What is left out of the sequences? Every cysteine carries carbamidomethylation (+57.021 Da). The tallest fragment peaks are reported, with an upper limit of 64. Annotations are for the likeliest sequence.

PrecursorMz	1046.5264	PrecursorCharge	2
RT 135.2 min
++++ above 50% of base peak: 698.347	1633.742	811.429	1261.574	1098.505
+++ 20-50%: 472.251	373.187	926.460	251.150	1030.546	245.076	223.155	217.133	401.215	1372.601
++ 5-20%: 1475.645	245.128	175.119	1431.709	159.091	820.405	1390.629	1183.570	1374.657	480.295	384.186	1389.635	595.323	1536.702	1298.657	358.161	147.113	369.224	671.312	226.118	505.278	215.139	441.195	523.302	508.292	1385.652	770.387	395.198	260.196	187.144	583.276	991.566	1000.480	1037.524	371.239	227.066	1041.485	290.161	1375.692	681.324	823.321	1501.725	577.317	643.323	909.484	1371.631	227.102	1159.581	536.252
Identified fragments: 147.113: y1 +K; 260.196: y2 +L; 909.484: y8; 251.150: b2 +HL; 395.198: b4 +SG; 508.292: b5 +I; 595.323: b6 +S; 926.460: b9 +PFS; 1183.570: b11 +EQ; 1385.652: b13 +MA; 583.276: b11-H2O(2+); 223.155: a2; 480.295: a5; 1037.524: precursor-H2O(2+)
Plausible peptides:
1. HLSGISPFSEQMAYANVLK | near certain, 99%
Modified residues: none
Theoretical neutral mass: 2091.0459 Da
Precursor error: -3.7 ppm
Explained intensity: 17%
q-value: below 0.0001
Protein match: peptidylprolyl isomerase (G4VD59)
Organism: Schistosoma mansoni
Precursor neutral mass: 2091.038 Da
Another precursor seems to contribute: EDLTPFQYGDDIPEAPER, 2+, precursor 1046.48. Ions: 175.119: y1; 245.076: b2; 358.161: b3; 401.215: y3; 472.251: y4; 698.347: y6; 811.429: y7; 1041.485: y9; 1098.505: y10; 1261.574: y11; 1536.702: y13; 1633.742: y14

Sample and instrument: The sample material stems from Schistosoma mansoni. The sample: material: male posterior third (back end); time: adult, 45 days after mouse infection; sex: male. Digestion enzyme: trypsin.